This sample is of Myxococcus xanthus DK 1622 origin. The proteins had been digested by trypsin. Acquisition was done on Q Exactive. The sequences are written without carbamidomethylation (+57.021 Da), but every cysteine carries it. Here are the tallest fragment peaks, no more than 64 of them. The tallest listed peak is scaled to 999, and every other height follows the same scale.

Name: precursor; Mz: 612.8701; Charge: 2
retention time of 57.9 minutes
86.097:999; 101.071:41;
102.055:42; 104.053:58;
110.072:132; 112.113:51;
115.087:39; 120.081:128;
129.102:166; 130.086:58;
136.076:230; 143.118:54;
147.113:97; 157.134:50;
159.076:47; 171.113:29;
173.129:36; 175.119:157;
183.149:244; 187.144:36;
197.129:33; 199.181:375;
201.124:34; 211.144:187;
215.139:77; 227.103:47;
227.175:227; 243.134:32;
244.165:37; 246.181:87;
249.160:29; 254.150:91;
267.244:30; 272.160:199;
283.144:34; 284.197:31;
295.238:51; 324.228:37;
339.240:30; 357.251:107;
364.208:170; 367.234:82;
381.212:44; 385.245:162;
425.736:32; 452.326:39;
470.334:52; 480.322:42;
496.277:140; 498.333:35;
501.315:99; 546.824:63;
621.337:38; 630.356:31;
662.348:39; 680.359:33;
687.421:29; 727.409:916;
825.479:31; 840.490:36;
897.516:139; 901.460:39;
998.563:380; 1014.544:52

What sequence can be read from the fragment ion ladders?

For precursor m/z 612.8701 and charge 2+: neutral mass 1223.726 Da.

y series, C-terminal end first, starting from the mass of water plus a proton (19.018):
y1 175.119: +156.101 = R
y(n) 501.315: +326.196 = residues left unassigned
y(n) 630.356: +129.041 = E
y(n) 727.409: +97.053 = P
y(n) 840.490: +113.081 = L/I
y(n) 897.516: +57.026 = G
y(n) 998.563: +101.047 = T
Final y -> MH+: 226.17 = a gap consistent with L/I + L/I

b ladder (N-terminus first), start = proton (1.007):
b2 227.175: +226.168 = a gap consistent with L/I + L/I
b4 385.245: +158.070 = a gap that could be A + S, or G + T
b5 498.333: +113.088 = L/I

Combined: (226.168 Da)TGLPE(326.196 Da)R. These steps give only the mass of each gap. Read L as L or I.

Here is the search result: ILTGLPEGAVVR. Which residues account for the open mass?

The gap of 226.168 is IL, calculated 226.168.
The gap of 326.196 is GAVV, calculated 326.195.
Total: 1223.724 Da calculated, 1223.726 Da from the precursor.

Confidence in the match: very strong, 99%
Fragment matches: 86.097 -> immonium L/I | 727.409 -> y7 | 998.563 -> y10 | 199.181 -> a2 | 183.149 -> LP-CO internal | 227.175 -> b2 | 272.160 -> LTG internal | 211.144 -> LP internal | 364.208 -> y7^2 | 385.245 -> b4 | 175.119 -> y1 | 897.516 -> y9 | 357.251 -> a4 | 501.315 -> y5 | 254.150 -> LTG-H2O internal | 367.234 -> b4-H2O | 215.139 -> LT internal | 143.118 -> GL-CO internal | 470.334 -> a5 | 159.076 -> TG internal | 227.103 -> PE internal | 480.322 -> b5-H2O | 102.055 -> immonium E | 840.490 -> y8 | 187.144 -> LT-CO internal | 498.333 -> b5 | 197.129 -> LT-H2O internal | 630.356 -> y6 | 171.113 -> GL internal